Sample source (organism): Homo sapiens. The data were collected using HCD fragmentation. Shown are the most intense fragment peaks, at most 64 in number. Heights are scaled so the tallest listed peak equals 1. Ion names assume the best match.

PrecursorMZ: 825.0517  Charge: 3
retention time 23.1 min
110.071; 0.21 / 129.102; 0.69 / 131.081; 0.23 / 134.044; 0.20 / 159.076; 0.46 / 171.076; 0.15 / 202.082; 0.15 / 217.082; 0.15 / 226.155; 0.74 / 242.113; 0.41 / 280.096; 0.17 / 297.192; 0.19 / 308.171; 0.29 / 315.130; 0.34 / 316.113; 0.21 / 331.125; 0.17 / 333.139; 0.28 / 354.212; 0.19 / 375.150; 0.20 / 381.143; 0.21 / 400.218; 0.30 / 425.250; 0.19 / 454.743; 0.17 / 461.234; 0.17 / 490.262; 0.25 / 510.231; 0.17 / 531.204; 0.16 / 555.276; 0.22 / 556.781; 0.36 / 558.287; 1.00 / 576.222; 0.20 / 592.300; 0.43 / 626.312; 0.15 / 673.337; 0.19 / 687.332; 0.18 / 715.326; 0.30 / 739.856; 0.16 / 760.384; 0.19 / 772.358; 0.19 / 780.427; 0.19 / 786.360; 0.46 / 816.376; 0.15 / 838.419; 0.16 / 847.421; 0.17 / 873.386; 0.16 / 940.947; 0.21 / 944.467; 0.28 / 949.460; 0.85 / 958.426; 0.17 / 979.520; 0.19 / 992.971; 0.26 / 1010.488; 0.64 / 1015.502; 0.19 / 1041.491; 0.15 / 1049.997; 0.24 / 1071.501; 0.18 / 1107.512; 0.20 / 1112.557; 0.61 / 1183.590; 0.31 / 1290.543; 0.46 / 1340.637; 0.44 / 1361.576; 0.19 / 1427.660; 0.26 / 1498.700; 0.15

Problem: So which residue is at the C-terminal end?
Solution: It is aspartate (D).

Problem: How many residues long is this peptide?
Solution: It contains 24 residues.

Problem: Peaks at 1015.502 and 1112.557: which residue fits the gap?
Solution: For a gap of 97.055, the match is proline (P), with residue mass 97.053.

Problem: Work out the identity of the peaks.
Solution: y1 (134.044) | y3 (333.139) | y4 (461.234) | y5 (558.287) | y6 (687.332) | y7 (816.376) | y8 (944.467) | y9 (1015.502) | y10 (1112.557) | y10++ (556.781) | y11 (1183.590) | y11++ (592.300) | y13 (1427.660) | y14 (1498.700) | y18++ (949.460) | y19++ (992.971) | y20++ (1049.997) | y21++ (1107.512) | y22+++ (772.358) | b2 (159.076) | b4 (375.150) | b6 (576.222) | b13 (1290.543) | b14 (1361.576) | b19++ (958.426) | y3-H2O (315.130) | y3-NH3 (316.113) | y18-NH3++ (940.947) | y20-NH3++ (1041.491) | b3-H2O (242.113) | a2 (131.081) | NS internal (202.082) | TD internal (217.082) | PK internal (226.155) | PAK internal (297.192) | TDN internal (331.125) | PKQ internal (354.212) | PSSK internal (400.218) | PKQA internal (425.250) | PAKEE internal (555.276)

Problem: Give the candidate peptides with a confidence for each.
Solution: {"ASTDNSPSSKAEDAPAKEEPKQAD": "very high"}